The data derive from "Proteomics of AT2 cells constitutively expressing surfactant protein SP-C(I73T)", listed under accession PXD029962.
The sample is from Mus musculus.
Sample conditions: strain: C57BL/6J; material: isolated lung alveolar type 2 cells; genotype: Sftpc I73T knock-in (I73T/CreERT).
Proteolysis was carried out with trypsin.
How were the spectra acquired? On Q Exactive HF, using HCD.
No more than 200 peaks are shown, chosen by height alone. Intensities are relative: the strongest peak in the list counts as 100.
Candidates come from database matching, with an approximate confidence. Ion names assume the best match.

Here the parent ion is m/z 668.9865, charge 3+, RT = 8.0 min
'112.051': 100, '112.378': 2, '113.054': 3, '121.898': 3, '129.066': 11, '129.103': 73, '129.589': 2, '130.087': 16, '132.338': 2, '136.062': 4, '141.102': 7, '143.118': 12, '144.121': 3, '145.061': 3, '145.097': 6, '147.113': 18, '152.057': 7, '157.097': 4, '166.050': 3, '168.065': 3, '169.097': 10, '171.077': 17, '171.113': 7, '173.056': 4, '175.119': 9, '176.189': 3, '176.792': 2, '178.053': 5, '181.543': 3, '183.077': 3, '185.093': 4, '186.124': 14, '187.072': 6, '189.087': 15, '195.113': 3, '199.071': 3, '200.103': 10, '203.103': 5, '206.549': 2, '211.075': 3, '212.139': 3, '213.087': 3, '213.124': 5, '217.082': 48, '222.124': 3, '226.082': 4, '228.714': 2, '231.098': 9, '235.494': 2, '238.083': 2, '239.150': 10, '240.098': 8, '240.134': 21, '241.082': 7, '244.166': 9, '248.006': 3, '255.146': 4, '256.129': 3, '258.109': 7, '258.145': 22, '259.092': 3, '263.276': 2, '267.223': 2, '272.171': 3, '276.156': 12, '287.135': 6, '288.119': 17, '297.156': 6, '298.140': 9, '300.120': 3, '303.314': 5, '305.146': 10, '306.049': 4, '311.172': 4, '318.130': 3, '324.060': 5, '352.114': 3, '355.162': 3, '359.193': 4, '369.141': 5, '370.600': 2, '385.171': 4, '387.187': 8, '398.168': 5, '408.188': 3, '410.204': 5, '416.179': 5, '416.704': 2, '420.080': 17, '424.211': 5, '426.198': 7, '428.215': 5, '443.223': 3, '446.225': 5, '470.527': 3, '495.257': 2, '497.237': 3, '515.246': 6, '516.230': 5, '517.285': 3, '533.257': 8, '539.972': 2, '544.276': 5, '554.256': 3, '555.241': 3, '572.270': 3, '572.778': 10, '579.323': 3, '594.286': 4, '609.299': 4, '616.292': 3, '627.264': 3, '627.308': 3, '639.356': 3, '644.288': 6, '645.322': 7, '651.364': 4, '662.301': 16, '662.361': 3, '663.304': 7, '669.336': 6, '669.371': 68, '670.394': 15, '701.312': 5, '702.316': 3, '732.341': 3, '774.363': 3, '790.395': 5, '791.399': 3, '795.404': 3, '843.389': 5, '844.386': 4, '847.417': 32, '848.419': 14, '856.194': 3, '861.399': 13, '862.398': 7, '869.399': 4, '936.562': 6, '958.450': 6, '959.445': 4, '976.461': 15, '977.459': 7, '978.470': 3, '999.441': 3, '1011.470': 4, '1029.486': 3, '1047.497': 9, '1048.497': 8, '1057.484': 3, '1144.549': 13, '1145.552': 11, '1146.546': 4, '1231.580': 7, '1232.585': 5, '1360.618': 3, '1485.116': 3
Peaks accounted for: y1 = 147.113; y2 = 276.156; y3 2+ = 203.103; y4 = 533.257; y5 = 662.301; y6 = 790.395; y7 = 847.417; y7 2+ = 424.211; y8 = 976.461; y9 = 1047.497; y10 = 1144.549; y10 2+ = 572.778; y11 = 1231.580; y11 2+ = 616.292; y12 = 1360.618; b2 = 217.082; b3 = 288.119; b4 = 416.179; b5 = 544.276; b6 = 645.322; b7 = 774.363; b8 = 861.399; b9 = 958.450; b10 = 1029.486; b10 2+ = 515.246; y1-H2O = 129.103; y1-NH3 = 130.087; y2-H2O = 258.145; y3-H2O = 387.187; y4-NH3 = 516.230; y5-H2O = 644.288; b2-H2O = 199.071; b4-H2O = 398.168; b6-H2O = 627.308; b8-H2O = 843.389; b10-H2O = 1011.470; a2 = 189.087; int AEG-H2O = 240.098; int SPA = 256.129; int AEG = 258.109; int PAE = 298.140; int TES-H2O = 300.120; int TES = 318.130; int PAEG = 355.162; int KTE = 359.193; int ESPA = 385.171; int DAQK = 443.223; int KTES = 446.225; y5 isotope = 663.304; y6 isotope = 791.399; b8-H2O isotope = 844.386; y7 isotope = 848.419; b8 isotope = 862.398; b9 isotope = 959.445; y8 isotope = 977.459; y8 2nd isotope = 978.470; y9 isotope = 1048.497; y10 isotope = 1145.552; y10 2nd isotope = 1146.546; y11 isotope = 1232.585
Peptide: TDAQKTESPAEGKEQEEK
Match confidence: confident
Calculated mass: 2003.9284 Da; Explained intensity: 47%; Backbone bonds with an ion: 16 of 17